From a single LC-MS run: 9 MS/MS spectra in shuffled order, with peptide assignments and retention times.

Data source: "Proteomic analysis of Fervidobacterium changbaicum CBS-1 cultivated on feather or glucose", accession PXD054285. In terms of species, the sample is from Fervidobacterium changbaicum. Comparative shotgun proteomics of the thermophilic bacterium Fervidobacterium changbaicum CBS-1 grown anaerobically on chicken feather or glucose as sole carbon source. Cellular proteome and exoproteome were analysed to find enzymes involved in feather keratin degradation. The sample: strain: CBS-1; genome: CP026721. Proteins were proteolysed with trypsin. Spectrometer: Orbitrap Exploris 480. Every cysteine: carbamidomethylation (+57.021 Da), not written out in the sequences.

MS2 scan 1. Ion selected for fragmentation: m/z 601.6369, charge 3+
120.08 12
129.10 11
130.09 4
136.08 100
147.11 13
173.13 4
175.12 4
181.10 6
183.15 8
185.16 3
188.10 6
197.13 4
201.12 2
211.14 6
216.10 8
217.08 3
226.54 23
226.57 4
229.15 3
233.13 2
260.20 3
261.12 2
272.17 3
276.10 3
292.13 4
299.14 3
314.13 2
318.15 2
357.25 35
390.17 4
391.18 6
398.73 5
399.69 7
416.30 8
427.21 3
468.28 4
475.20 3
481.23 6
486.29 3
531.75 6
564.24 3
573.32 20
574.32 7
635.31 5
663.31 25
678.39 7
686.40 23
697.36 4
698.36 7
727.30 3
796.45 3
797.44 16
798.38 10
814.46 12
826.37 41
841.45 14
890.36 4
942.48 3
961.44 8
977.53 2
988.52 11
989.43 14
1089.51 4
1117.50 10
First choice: VDRYEYYQISEPLK (0.99)
Peaks accounted for: y1-H2O (129.10); y1-NH3 (130.09); imm Y (136.08); y1 (147.11); int(IS-CO) (173.13); int(PL-CO) (183.15); int(IS) (201.12); int(PL) (211.14); int(SE) (217.08); y2 (260.20); int(YQ) (292.13); int(SEP) (314.13); y3 (357.25); y7-H2O++ (398.73); y4-H2O (468.28); y4 (486.29); y5 (573.32); y10++ (635.31); b5 (663.31); y6 (686.40); y7-H2O (796.45); y7-NH3 (797.44); a6 (798.38); y7 (814.46); b6 (826.37); a7 (961.44); y8 (977.53); b7 (989.43); b8 (1117.50)
Retention time: 57.3 min

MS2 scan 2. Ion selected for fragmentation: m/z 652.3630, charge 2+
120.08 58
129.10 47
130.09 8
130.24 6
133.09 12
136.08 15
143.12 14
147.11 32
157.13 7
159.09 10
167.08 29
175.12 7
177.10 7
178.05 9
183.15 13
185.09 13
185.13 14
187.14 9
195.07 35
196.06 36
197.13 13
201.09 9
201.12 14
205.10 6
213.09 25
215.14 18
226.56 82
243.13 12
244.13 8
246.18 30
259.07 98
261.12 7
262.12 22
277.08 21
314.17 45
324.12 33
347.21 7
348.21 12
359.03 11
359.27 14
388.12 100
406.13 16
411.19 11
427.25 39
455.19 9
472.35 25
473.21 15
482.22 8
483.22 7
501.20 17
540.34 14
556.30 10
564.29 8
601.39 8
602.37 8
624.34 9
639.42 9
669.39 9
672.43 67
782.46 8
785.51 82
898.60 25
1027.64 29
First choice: EM(ox)EIIAELIVK (0.99)
Peaks accounted for: y1-H2O (129.10); y1-NH3 (130.09); y1 (147.11); int(IA-CO) (157.13); int(IA) (185.13); int(AE) (201.09); b2-CH4SO (213.09); int(EI-CO) (215.14); int(EI) (243.13); y2 (246.18); b2-H2O (259.07); b2 (277.08); int(IAE) (314.17); y3 (359.27); b3-H2O (388.12); b3 (406.13); int(EIIA) (427.25); y4 (472.35); b4-H2O (501.20); y5 (601.39); y6 (672.43); y7 (785.51); y8 (898.60); y9 (1027.64)
Retention time: 83.0 min

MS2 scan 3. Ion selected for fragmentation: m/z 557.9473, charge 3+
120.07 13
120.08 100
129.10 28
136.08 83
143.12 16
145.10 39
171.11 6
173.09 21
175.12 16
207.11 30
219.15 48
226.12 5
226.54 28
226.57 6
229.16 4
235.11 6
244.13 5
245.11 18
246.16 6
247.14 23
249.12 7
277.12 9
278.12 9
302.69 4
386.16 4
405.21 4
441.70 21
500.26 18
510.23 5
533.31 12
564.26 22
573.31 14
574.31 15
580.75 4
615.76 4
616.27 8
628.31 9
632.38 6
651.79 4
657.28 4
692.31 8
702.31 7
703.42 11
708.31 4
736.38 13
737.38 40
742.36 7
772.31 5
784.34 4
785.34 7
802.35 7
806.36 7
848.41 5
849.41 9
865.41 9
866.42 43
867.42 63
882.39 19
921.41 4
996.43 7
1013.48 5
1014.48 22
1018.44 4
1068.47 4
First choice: GIKFSVAYNQGNM(ox)AR (0.99)
Peaks accounted for: imm F (120.08); imm Y (136.08); a2 (143.12); b2 (171.11); y1 (175.12); y2 (246.16); int(FSVA) (405.21); y5-CH4SO (500.26); b5 (533.31); y5 (564.26); b6 (632.38); y6 (692.31); y13-H2O++ (742.36); y7 (806.36)
Retention time: 42.5 min

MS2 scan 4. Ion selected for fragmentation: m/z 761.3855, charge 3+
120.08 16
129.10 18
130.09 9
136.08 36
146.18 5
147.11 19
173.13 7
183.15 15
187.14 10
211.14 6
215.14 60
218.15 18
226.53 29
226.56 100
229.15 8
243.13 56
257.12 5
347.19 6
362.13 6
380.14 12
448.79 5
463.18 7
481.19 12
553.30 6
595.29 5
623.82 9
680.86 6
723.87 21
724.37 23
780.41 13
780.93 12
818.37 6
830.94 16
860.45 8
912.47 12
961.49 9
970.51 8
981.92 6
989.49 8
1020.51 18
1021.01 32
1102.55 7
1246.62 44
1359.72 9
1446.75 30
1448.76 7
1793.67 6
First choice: IETDYTISIGSIEERVEEAK (0.99)
Peaks accounted for: y1-H2O (129.10); y1-NH3 (130.09); imm Y (136.08); y1 (147.11); a2 (215.14); y2 (218.15); b2 (243.13); y3 (347.19); int(TDY-H2O) (362.13); int(TDY) (380.14); int(TDYT) (481.19); y11++ (623.82); y13++ (723.87); y13++ M+1 (724.37); y14++ (780.41); y15++ (830.94); y7 (860.45); y16++ (912.47); y8 (989.49); y18++ (1020.51); y18++ M+1 (1021.01); y11 (1246.62); y12 (1359.72); y13 (1446.75)
Retention time: 85.3 min

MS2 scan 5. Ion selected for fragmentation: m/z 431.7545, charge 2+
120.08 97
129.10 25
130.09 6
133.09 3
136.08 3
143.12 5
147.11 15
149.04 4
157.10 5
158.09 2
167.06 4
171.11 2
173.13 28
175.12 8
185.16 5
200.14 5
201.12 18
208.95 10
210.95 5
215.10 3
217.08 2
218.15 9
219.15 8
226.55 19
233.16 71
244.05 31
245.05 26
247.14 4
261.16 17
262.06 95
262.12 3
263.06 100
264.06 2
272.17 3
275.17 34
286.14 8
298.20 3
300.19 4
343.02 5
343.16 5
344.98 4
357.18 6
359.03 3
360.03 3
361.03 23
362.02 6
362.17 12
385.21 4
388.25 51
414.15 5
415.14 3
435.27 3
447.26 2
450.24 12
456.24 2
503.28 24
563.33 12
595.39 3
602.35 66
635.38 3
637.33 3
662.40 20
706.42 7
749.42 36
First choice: LFVDIGAK (0.99)
Peaks accounted for: imm F (120.08); y1-H2O (129.10); y1-NH3 (130.09); int(IG-CO) (143.12); y1 (147.11); int(IG) (171.11); y2-H2O (200.14); y2-NH3 (201.12); int(VD) (215.10); y2 (218.15); int(FV-CO) (219.15); a2 (233.16); int(FV) (247.14); b2 (261.16); y3 (275.17); int(DIG) (286.14); int(DIGA) (357.18); int(FVD) (362.17); int(VDIG) (385.21); y4 (388.25); y5 (503.28); y6 (602.35); y7 (749.42)
Retention time: 60.8 min

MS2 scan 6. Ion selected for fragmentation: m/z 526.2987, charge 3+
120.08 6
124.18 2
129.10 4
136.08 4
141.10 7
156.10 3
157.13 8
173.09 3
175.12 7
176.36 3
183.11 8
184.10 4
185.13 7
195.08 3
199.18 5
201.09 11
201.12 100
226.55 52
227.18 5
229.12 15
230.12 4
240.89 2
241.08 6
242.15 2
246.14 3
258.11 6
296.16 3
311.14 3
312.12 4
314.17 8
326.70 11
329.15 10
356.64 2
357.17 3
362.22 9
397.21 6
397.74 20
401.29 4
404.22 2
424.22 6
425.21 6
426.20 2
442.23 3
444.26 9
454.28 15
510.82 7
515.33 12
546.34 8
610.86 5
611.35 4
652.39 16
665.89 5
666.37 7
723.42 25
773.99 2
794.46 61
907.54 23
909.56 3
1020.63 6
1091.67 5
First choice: DLQEALIAAHNLLR (0.99)
Peaks accounted for: int(AL-CO) (157.13); int(EA-CO) (173.09); y1 (175.12); int(AL) (185.13); int(LI-CO) (199.18); int(EA) (201.09); a2 (201.12); int(LI) (227.18); b2 (229.12); int(LQ) (242.15); int(QE) (258.11); int(EAL-H2O) (296.16); int(QEA-H2O) (311.14); int(EAL) (314.17); y5++ (326.70); int(QEA) (329.15); b3 (357.17); y6++ (362.22); y7++ (397.74); y3 (401.29); y8++ (454.28); y9++ (510.82); y4 (515.33); y10++ (546.34); y11++ (610.86); y5 (652.39); y12-H2O++ (665.89); y12-NH3++ (666.37); y6 (723.42); y7 (794.46); y8 (907.54); y9 (1020.63); y10 (1091.67)
Retention time: 94.5 min

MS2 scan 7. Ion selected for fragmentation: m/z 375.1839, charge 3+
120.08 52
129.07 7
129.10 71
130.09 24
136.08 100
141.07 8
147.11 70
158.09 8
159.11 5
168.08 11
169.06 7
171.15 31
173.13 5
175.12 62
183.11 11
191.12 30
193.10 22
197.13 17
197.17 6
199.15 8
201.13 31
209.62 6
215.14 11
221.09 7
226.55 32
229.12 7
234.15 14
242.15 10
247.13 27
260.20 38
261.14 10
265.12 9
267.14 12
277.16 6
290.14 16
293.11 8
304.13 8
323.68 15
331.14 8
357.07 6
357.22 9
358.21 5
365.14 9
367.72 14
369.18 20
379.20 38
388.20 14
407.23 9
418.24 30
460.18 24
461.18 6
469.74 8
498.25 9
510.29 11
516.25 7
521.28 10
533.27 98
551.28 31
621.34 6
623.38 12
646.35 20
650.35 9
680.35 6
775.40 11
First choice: QGYEIDKDR (0.99)
Peaks accounted for: imm Y (136.08); a2 (158.09); b2-H2O (168.08); b2-NH3 (169.06); y1 (175.12); int(GY-CO) (193.10); int(ID-CO) (201.13); y3++ (209.62); int(GY) (221.09); int(ID) (229.12); int(YE-CO) (265.12); y4++ (267.14); y2 (290.14); int(YE) (293.11); y5++ (323.68); b3-H2O (331.14); precursor-H2O+++ (369.18); y6-H2O++ (379.20); y6++ (388.20); y3 (418.24); b4-H2O (460.18); y7++ (469.74); y8++ (498.25); y4 (533.27); y5 (646.35); y6 (775.40)
Retention time: 17.8 min

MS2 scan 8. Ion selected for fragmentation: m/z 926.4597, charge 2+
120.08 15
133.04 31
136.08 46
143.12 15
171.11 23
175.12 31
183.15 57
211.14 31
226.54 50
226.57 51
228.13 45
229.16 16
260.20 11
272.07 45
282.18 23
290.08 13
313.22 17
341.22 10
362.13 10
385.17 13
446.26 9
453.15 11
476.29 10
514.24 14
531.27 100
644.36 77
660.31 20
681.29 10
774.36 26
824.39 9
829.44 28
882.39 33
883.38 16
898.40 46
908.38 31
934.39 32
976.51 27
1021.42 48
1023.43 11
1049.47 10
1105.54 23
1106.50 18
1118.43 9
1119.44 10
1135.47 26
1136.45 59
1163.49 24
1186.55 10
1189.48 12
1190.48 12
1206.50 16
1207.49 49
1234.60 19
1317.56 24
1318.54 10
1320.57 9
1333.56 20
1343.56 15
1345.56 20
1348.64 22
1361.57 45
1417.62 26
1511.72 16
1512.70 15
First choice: GLGLYNEEFGQPTGEIK (0.99)
Peaks accounted for: imm F (120.08); imm Y (136.08); a2 (143.12); b2 (171.11); b3 (228.13); y2 (260.20); a4 (313.22); b4 (341.22); int(PTGE) (385.17); y4 (446.26); y6 (644.36); y8 (829.44); y9 (976.51); y11 (1234.60); y12 (1348.64)
Retention time: 72.8 min

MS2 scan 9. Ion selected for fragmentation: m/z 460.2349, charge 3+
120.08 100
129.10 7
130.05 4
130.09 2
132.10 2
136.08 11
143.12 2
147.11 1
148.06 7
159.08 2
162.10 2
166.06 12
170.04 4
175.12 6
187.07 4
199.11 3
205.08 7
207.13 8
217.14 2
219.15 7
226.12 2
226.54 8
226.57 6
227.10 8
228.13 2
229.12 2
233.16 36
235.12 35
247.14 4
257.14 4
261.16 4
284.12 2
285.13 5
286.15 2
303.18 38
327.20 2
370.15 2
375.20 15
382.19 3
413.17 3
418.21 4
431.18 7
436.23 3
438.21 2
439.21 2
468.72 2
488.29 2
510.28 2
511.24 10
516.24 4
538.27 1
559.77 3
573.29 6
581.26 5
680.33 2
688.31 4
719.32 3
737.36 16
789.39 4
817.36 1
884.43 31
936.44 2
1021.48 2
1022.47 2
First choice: FLPHFGVYDQR (0.99)
Peaks accounted for: imm F (120.08); imm Y (136.08); y1 (175.12); int(PH-CO) (207.13); a2 (233.16); int(PH) (235.12); int(HF-CO) (257.14); b2 (261.16); int(HF) (285.13); y2-NH3 (286.15); y2 (303.18); int(PHF) (382.19); y3 (418.21); int(PHFG) (439.21); y8++ (511.24); int(PHFGV) (538.27); y9++ (559.77); y4 (581.26); y5 (680.33); y6 (737.36); y7 (884.43); y8 (1021.48)
Retention time: 60.1 min